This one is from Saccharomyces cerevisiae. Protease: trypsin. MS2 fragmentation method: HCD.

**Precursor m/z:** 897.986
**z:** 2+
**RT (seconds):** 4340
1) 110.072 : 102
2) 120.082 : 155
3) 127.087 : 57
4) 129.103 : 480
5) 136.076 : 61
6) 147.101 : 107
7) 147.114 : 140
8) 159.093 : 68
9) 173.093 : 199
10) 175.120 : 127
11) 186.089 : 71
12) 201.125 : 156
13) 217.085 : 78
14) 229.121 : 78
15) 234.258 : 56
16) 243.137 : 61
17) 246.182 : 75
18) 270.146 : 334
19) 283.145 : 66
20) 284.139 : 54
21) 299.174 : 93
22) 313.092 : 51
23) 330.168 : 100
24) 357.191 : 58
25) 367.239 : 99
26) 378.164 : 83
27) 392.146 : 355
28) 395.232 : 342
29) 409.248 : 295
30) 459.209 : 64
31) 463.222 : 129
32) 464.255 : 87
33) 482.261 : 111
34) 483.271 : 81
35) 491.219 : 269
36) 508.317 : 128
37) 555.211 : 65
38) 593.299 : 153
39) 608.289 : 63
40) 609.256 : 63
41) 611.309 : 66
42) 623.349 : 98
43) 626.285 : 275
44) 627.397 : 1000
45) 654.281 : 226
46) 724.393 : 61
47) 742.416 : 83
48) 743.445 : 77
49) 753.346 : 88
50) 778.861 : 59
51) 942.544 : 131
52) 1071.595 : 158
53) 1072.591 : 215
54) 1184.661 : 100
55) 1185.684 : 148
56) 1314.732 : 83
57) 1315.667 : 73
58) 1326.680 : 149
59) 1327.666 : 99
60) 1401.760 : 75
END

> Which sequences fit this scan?
1. [-17.0265]-QVALSEIESLDPGAVKR: 99%

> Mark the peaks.
y(1) (175.120); y(6) (627.397); y(7) (742.416); y(9) (942.544); y(10) (1071.595); y(11) (1184.661); b(4) (395.232); b(5) (482.261); b(6) (611.309); b(7) (724.393); b(5)-H2O (464.255); b(6)-H2O (593.299); a(4) (367.239); int(LSE) (330.168); int(SEIE) (459.209)